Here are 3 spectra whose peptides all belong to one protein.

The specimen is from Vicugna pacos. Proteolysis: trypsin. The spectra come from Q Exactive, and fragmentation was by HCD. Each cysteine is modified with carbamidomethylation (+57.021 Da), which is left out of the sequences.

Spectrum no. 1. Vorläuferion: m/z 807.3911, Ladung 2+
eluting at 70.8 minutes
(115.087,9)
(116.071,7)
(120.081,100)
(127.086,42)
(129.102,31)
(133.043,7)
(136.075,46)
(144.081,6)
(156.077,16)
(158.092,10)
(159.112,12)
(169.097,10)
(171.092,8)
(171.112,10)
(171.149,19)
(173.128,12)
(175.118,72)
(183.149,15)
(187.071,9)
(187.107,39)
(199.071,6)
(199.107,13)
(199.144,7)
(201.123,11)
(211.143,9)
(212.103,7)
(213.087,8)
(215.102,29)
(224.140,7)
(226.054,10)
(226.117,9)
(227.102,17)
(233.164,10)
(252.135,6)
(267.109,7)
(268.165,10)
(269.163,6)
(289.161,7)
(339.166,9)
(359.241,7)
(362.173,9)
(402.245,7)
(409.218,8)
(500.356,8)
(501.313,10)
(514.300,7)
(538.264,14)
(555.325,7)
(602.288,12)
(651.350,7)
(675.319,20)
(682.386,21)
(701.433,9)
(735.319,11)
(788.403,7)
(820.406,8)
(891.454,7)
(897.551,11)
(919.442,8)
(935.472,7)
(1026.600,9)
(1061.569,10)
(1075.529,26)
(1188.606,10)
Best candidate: DVFLGM(ox)FLHEYAR
Confidence: almost certain, 99%
Matched peaks:
ion	m/z
imm(F)	120.081
imm(Y)	136.075
y1-NH3	158.092
y1	175.118
a2	187.107
b2	215.102
b3	362.173
y3	409.218
y4	538.264
y5	675.319
y6	788.403
y7	935.472
y9-CH4SO	1075.529
y10-CH4SO	1188.606

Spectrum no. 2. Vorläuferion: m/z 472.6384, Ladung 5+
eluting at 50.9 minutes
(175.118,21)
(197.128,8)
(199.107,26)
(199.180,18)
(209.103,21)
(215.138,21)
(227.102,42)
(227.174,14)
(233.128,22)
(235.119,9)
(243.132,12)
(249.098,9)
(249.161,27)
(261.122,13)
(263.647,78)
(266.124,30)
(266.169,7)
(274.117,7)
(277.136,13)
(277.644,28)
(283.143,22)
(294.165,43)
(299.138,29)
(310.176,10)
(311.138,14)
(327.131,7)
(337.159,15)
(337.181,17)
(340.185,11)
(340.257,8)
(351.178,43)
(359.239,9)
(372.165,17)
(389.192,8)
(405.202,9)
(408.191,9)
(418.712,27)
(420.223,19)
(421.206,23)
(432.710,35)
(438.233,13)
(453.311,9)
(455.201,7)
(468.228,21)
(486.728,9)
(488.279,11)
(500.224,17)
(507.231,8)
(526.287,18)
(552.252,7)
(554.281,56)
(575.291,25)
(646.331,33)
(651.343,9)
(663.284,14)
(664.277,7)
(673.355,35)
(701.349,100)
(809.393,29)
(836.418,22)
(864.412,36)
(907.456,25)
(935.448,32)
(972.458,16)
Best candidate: RHPYFYAPELLYYAHQYK
Confidence: almost certain, 99%
Matched peaks:
ion	m/z
int PE-CO	199.107
int LL-CO	199.180
int AH	209.103
int EL-CO	215.138
int PE	227.102
int LL	227.174
int PY-CO	233.128
int HP	235.119
int EL	243.132
int PY	261.122
int HQ	266.124
a2	266.169
b2-NH3	277.136
b4++	277.644
int YF-CO	283.143
b2	294.165
int YY-CO	299.138
y2	310.176
int YF	311.138
int YY	327.131
int AHQ	337.159
int PEL	340.185
b5++	351.178
int YAH	372.165
y6++	405.202
int PYF	408.191
y3-H2O	420.223
y3-NH3	421.206
b6++	432.710
y3	438.233
b7++	468.228
y7++	486.728
int YAHQ	500.224
a4	526.287
b4	554.281
y4	575.291
y5	646.331
a5	673.355
b5	701.349
y6	809.393
a6	836.418
b6	864.412
a7	907.456
b7	935.448
y7	972.458

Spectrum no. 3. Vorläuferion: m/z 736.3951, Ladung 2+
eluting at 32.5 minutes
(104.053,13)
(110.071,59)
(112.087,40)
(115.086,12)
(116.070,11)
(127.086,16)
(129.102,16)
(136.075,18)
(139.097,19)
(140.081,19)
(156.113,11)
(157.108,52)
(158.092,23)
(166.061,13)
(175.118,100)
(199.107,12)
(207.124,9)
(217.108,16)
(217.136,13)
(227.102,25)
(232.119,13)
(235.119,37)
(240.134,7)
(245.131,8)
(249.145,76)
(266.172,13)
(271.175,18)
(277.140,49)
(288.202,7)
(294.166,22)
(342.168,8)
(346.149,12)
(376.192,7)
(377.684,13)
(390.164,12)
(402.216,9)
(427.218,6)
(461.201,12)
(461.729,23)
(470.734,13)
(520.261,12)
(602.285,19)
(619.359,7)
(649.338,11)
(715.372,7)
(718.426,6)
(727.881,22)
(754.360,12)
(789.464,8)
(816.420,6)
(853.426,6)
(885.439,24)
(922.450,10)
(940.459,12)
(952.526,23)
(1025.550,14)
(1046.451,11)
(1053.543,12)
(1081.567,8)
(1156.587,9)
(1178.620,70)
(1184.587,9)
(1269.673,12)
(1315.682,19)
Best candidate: RHPEYAVSLMLR
Confidence: almost certain, 99%
Matched peaks:
ion	m/z
imm(M)	104.053
imm(H)	110.071
imm(R-NH3)	112.087
imm(Y)	136.075
y1-H2O	157.108
y1-NH3	158.092
y1	175.118
int PE-CO	199.107
int HP-CO	207.124
int LM-CO	217.136
int PE	227.102
int HP	235.119
int LM	245.131
a2	266.172
y2-NH3	271.175
b2-NH3	277.140
y2	288.202
b2	294.166
b6++	377.684
int PEY	390.164
y3-NH3	402.216
b7++	427.218
int PEYA	461.201
b8-H2O++	461.729
b8++	470.734
b4	520.261
y5	619.359
b11++	649.338
y6	718.426
prec-NH3++	727.881
b6	754.360
y7	789.464
b7	853.426
b8-H2O	922.450
b8	940.459
y8	952.526
a9	1025.550
b9	1053.543
y9	1081.567
a10	1156.587
y10	1178.620
b10	1184.587
y11	1315.682

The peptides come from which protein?
Albumin (ALB, A0A6I9IHM8).

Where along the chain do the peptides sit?
RHPYFYAPELLYYAHQYK (168-185), DVFLGMFLHEYAR (347-359), RHPEYAVSLMLR (360-371).

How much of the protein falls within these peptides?
They cover 7% of the protein, 43 of its 607 residues.